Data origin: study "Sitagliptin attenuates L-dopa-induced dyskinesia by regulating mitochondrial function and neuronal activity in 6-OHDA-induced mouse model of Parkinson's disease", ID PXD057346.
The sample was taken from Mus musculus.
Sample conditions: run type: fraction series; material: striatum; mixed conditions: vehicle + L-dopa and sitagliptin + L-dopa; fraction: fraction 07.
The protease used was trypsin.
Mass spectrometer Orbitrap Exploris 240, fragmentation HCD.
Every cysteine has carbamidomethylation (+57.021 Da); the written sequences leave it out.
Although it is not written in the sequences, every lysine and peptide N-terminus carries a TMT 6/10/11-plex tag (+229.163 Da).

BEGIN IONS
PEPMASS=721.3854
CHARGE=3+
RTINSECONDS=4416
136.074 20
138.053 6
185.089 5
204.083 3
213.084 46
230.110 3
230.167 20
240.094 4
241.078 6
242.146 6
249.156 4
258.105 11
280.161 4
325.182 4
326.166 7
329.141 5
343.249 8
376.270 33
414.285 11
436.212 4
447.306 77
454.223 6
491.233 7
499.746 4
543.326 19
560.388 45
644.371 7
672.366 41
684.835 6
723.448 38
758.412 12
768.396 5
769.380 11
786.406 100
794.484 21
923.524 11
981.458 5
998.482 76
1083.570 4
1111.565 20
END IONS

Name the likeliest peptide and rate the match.
LAEENPDLQEAYIAK
How sure: 0.99

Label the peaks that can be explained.
Y immonium: 136.074
int PD-CO: 185.089
int PD: 213.084
int QE-CO: 230.110
cleaved tag: 230.167
int QE-H2O: 240.094
int LQ: 242.146
int QE: 258.105
int PDL: 326.166
int QEA: 329.141
b1+: 343.249
y1+: 376.270
b2+: 414.285
y2+: 447.306
int PDLQ: 454.223
b3+: 543.326
y3+: 560.388
a4+: 644.371
b4+: 672.366
y4+: 723.448
a5+: 758.412
b5-H2O+: 768.396
b5-NH3+: 769.380
b5+: 786.406
y5+: 794.484
y6+: 923.524
b7-NH3+: 981.458
b7+: 998.482
a8+: 1083.570
b8+: 1111.565

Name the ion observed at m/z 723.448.
The m/z 723.448 peak is y4+, meaning the last 4 residues (YIAK), charge 1+.

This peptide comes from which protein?
Ganglioside-induced differentiation-associated protein 1 (Gdap1, O88741), residues 174 to 188.